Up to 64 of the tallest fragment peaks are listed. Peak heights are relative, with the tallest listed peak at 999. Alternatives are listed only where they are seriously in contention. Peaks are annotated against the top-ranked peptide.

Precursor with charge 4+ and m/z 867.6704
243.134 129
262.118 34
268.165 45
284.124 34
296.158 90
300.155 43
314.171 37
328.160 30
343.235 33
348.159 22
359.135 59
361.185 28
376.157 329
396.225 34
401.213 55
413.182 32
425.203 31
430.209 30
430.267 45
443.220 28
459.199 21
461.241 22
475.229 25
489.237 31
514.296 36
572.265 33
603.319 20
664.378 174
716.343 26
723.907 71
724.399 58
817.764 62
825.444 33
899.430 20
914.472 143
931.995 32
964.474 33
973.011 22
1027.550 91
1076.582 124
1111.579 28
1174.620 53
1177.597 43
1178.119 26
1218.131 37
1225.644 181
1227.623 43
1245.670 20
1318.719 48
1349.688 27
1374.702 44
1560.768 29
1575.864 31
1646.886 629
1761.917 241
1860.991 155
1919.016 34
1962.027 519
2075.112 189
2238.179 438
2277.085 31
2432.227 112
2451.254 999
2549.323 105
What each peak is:
y3 +PVK 343.235
y4 +S 430.267
y6 +PH 664.378
y8 +SY 914.472
y9 +I 1027.550
y10 +F 1174.620
y11 +A 1245.670
y12 +E 1374.702
y14 +GE 1560.768
b3 +GLE 300.155
b7-H2O 716.343
First choice: GLEFMGVYWDPALNSVQGEEAFISYPHSPVK, probability 90%
Molecular formula: C161H231N37O47S; Calculated mass: 3466.6544 Da; Matched intensity: 11%; Bonds covered: 10 of 30; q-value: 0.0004; Source protein: Acetate kinase (ackA, A0A0B6ANN3); Protein positions: 344-374; Protein's organism: Priestia megaterium; Measured neutral mass: 3466.652 Da

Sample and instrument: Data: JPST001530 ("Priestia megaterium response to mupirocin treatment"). The sample was prepared from Priestia megaterium NBRC 15308 = ATCC 14581. The sample: strain: NBRC 15308 (ATCC 14581). Digestion protease: trypsin. Tandem mass spectra were obtained on Q Exactive.